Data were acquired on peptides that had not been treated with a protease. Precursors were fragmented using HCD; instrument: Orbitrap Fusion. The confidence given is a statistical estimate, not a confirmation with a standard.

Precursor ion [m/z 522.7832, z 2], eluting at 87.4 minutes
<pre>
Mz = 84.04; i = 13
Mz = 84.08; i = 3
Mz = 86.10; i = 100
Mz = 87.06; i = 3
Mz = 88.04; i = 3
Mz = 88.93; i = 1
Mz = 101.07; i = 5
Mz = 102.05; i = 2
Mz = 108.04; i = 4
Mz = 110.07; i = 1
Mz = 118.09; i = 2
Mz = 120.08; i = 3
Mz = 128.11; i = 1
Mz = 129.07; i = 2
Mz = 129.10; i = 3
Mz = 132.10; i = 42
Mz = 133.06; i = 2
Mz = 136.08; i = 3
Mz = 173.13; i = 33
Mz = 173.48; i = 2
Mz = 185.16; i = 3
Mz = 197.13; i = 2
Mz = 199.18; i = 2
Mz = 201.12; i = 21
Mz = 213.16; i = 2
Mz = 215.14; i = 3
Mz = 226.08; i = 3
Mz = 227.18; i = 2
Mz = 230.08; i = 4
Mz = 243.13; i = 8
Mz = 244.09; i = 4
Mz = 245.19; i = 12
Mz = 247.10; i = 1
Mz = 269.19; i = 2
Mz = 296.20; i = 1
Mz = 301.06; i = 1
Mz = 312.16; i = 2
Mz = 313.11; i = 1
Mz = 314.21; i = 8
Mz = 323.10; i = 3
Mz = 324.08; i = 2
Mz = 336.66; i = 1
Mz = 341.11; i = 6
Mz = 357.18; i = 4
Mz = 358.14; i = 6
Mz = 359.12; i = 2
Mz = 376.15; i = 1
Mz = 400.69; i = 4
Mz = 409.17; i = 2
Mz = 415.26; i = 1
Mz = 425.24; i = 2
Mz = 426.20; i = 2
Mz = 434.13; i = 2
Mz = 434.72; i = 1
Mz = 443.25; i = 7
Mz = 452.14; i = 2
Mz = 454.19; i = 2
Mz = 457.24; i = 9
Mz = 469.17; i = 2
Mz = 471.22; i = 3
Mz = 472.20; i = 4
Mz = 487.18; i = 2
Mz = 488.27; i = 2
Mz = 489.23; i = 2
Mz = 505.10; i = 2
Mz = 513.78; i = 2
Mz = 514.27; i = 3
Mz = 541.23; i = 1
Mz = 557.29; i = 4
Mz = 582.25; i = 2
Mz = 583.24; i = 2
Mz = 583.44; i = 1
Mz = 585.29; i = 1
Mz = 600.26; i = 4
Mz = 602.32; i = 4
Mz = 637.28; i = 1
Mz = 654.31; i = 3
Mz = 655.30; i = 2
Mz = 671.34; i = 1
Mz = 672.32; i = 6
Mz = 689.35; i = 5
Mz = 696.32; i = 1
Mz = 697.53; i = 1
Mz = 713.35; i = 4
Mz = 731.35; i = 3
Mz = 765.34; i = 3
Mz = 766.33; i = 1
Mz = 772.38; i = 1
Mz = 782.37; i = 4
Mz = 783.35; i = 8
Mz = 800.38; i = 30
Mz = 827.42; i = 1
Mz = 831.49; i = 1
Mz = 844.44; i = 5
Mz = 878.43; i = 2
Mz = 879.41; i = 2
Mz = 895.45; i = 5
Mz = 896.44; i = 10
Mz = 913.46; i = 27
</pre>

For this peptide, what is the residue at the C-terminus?
Residue: leucine or isoleucine (L/I).

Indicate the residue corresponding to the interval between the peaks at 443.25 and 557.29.
The gap comes to 114.04. The residue that fits is asparagine (N), residue mass 114.04.

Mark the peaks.
132.10 [y1]; 245.19 [y2]; 488.27 [y4]; 602.32 [y5]; 731.35 [y6]; 844.44 [y7]; 201.12 [b2]; 314.21 [b3]; 443.25 [b4]; 557.29 [b5]; 672.32 [b6]; 800.38 [b7]; 913.46 [b8]; 227.18 [y2-H2O]; 585.29 [y5-NH3]; 713.35 [y6-H2O]; 827.42 [y7-NH3]; 296.20 [b3-H2O]; 425.24 [b4-H2O]; 654.31 [b6-H2O]; 655.30 [b6-NH3]; 782.37 [b7-H2O]; 783.35 [b7-NH3]; 895.45 [b8-H2O]; 896.44 [b8-NH3]; 173.13 [a2]; 415.26 [a4]; 772.38 [a7]; 513.78 [precursor-H2O^2+]; 514.27 [precursor-NH3^2+]; 215.14 [internal-LE-CO]; 226.08 [internal-EN-H2O]; 230.08 [internal-ND]; 243.13 [internal-LE]; 244.09 [internal-EN]; 341.11 [internal-END-H2O]; 357.18 [internal-LEN]; 358.14 [internal-NDQ]; 359.12 [internal-END]; 471.22 [internal-NDQL]; 472.20 [internal-LEND]; 487.18 [internal-ENDQ]; 84.04 [immonium E-H2O]; 86.10 [immonium L/I]; 87.06 [immonium N]; 88.04 [immonium D]; 101.07 [immonium Q]; 102.05 [immonium E]

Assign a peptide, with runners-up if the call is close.
1. SLLENDQLL [firm, 99%]

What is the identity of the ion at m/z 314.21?
m/z 314.21 = b3; the first 3 residues (SLL), charge 1+.

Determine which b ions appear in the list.
b2, b3, b4, b5, b6, b7 and b8.

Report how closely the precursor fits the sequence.
Error in ppm: +1.9 (calculated m/z 522.7822).